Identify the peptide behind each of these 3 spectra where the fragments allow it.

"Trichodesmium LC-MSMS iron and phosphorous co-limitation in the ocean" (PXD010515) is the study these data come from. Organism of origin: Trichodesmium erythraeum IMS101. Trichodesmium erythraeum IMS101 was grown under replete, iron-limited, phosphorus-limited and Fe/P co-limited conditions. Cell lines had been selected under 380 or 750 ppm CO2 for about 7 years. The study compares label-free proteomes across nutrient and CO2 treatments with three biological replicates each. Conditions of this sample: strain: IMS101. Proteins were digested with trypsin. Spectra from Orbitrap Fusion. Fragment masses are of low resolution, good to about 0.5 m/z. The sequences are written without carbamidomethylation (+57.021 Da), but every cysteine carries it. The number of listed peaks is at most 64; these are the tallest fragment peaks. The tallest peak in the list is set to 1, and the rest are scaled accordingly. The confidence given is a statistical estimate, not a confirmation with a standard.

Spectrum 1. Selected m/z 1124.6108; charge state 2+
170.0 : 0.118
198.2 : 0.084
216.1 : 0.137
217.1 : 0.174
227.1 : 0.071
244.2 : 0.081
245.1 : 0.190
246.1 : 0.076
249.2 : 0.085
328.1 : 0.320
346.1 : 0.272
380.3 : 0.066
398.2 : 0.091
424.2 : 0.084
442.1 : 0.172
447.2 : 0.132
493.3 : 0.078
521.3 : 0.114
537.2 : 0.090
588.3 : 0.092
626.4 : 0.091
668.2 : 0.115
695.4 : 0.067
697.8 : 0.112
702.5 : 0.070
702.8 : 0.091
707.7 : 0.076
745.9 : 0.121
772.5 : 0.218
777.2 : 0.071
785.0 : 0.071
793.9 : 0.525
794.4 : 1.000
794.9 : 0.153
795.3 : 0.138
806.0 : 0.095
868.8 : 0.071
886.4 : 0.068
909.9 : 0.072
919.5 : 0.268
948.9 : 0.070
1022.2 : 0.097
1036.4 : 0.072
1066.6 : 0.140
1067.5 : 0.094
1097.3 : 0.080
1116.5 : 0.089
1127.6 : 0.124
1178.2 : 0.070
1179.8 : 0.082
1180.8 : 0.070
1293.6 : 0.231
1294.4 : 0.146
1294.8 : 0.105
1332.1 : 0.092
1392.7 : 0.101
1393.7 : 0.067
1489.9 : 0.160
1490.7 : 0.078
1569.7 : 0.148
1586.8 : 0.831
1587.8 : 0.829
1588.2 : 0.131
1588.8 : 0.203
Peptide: NTTPFTPPVNLFFALQATLR (0.99)
Mods: none
Calculated mass: 2247.2052 Da
Intensity explained: 45%
Protein's organism: Trichodesmium erythraeum
Observed mass: 2247.207 Da
Fragment annotation: 588.3 = y5, 772.5 = y7, 919.5 = y8, 1066.6 = y9, 1179.8 = y10, 1293.6 = y11, 1392.7 = y12, 1489.9 = y13, 1586.8 = y14, 794.4 = y14++, 216.1 = b2, 785.0 = y14-H2O++, 198.2 = b2-H2O, 1067.5 = y9 isotope, 1180.8 = y10 isotope, 1393.7 = y12 isotope, 1490.7 = y13 isotope, 1587.8 = y14 isotope

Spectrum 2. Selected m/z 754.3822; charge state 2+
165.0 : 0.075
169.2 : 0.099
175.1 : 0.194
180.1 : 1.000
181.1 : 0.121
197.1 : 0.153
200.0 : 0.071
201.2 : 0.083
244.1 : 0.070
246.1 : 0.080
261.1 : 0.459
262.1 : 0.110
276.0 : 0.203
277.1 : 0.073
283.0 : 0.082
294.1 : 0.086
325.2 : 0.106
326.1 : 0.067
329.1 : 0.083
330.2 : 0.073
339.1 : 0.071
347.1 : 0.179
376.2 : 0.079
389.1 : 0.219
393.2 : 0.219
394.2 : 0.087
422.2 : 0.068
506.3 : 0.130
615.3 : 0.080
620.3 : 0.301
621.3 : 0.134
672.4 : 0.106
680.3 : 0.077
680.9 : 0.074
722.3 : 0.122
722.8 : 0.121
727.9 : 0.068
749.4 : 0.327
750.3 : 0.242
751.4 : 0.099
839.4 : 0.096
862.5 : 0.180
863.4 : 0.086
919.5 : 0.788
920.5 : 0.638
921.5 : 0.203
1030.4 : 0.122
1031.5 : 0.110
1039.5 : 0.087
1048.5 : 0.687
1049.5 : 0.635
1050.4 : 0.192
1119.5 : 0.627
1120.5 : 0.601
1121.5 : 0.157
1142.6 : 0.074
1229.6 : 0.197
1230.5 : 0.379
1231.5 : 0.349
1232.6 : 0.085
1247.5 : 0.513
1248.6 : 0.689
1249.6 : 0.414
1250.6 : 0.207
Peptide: IM[Oxidation]QAEGLENIFAR (0.99)
Mods: oxidation on M2
Calculated mass: 1506.7501 Da
Intensity explained: 39%
Protein's organism: Trichodesmium erythraeum
Observed mass: 1506.750 Da
Fragment annotation: 175.1 = y1, 246.1 = y2, 393.2 = y3, 506.3 = y4, 620.3 = y5, 749.4 = y6, 862.5 = y7, 919.5 = y8, 1048.5 = y9, 1119.5 = y10, 1247.5 = y11, 261.1 = b2, 389.1 = b3, 376.2 = y3-NH3, 1030.4 = y9-H2O, 1229.6 = y11-H2O, 615.3 = y11-H2O++, 244.1 = b2-NH3, 621.3 = y5 isotope, 863.4 = y7 isotope

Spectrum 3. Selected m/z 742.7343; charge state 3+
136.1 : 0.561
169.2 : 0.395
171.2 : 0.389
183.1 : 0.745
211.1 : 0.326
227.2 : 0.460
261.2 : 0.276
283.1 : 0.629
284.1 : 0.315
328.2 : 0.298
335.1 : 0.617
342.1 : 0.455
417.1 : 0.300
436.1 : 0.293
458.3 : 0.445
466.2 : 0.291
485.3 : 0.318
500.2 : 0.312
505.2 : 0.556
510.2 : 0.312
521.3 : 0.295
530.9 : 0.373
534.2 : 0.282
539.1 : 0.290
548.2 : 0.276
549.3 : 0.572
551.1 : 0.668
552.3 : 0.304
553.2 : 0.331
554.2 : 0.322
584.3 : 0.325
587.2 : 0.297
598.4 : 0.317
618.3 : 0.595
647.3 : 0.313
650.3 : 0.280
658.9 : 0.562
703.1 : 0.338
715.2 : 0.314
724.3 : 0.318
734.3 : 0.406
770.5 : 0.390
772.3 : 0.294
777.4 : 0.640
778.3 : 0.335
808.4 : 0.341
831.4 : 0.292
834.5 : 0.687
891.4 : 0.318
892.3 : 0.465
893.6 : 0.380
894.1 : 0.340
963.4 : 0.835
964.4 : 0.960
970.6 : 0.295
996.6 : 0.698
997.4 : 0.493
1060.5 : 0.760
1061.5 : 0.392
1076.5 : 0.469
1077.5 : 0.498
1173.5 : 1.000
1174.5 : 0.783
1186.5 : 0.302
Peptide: LM[Oxidation]LMIPGPTPVPETALLAM[Oxidation]AK (0.80) / LMLM[Oxidation]IPGPTPVPETALLAM[Oxidation]AK (0.20)
Positional isomers that this scan does not fully resolve.
Protein's organism: Trichodesmium erythraeum
Observed mass: 2225.181 Da
Fragment annotation under the best match: 436.1 = y4, 549.3 = y5, 834.5 = y8, 963.4 = y9, 1060.5 = y10, 530.9 = y10++, 261.2 = b2, 505.2 = b4, 618.3 = b5, 772.3 = b7, 970.6 = b9, 534.2 = b10++, 1061.5 = y10 isotope